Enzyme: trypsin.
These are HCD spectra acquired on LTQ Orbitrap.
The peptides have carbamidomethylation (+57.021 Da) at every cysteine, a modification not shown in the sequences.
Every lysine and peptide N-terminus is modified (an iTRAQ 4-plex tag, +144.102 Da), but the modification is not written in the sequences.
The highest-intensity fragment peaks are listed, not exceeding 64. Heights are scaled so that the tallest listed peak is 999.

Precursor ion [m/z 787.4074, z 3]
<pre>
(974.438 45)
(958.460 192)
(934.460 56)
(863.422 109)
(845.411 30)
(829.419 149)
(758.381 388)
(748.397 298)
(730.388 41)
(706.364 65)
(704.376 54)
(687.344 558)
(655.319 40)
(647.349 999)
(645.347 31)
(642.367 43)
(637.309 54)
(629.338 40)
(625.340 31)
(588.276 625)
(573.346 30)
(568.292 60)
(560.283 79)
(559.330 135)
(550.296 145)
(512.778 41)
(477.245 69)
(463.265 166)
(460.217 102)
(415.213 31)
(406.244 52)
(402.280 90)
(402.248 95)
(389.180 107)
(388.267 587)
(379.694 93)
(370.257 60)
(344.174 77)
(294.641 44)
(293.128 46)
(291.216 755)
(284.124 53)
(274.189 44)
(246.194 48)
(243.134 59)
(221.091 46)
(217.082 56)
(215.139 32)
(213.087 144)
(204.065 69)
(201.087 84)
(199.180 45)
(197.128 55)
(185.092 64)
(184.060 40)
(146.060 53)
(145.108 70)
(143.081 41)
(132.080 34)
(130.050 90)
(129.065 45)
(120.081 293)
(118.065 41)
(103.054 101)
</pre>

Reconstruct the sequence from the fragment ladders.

The 3+ precursor ion, m/z 787.4074, has neutral mass 2359.200 Da.

y ions in order from the C-terminus, measured from water plus a proton (19.018):
y1 291.216: +272.198 = K(+144.10)
y2 406.244: +115.028 = D
y3 463.265: +57.021 = G
y4 550.296: +87.031 = S
y5 647.349: +97.053 = P
y6 748.397: +101.048 = T
y7 863.422: +115.025 = D
y8 934.460: +71.038 = A
MH+ - last y ion: 1425.75 = an unassigned stretch

b series, read from the N-terminus, starting from a proton (1.007):
b2 389.180: +388.173 = tentatively D + E, or M(+15.99) + P, after taking off the terminal +144.10, order unknown
b3 460.217: +71.037 = A
b4 588.276: +128.059 = Q
b5 687.344: +99.068 = V
b6 758.381: +71.037 = A
b7 829.419: +71.038 = A
b8 958.460: +129.041 = E

Given the precursor mass, the b ion at 958.460 and the y ion at 934.460 break bonds that are 468.29 apart: an unassigned stretch

These steps get as far as <gap 388.173>AQVAAE<gap 468.29>ADTPSGDK, leaving the gaps open.

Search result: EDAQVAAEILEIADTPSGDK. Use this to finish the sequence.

Gap 388.173 -> (+144.10)-ED (388.172)
Gap 468.29 -> ILEI (468.295)
Calculated mass 2359.200 Da; observed 2359.200 Da.

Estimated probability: 0.99
Explained peaks: internal AA 143.081 | tag ion 145.108 | internal PS 185.092 | internal AE 201.087 | internal EI-CO 215.139 | internal DT 217.082 | internal EI 243.134 | y1-NH3+ 274.189 | y1+ 291.216 | b2+ 389.180 | y2+ 406.244 | b3+ 460.217 | y3+ 463.265 | y4+ 550.296 | a4+ 560.283 | b4+ 588.276 | y5-H2O+ 629.338 | y5+ 647.349 | b5+ 687.344 | y6-H2O+ 730.388 | y6+ 748.397 | b6+ 758.381 | b7+ 829.419 | y7-H2O+ 845.411 | y7+ 863.422 | y8+ 934.460 | b8+ 958.460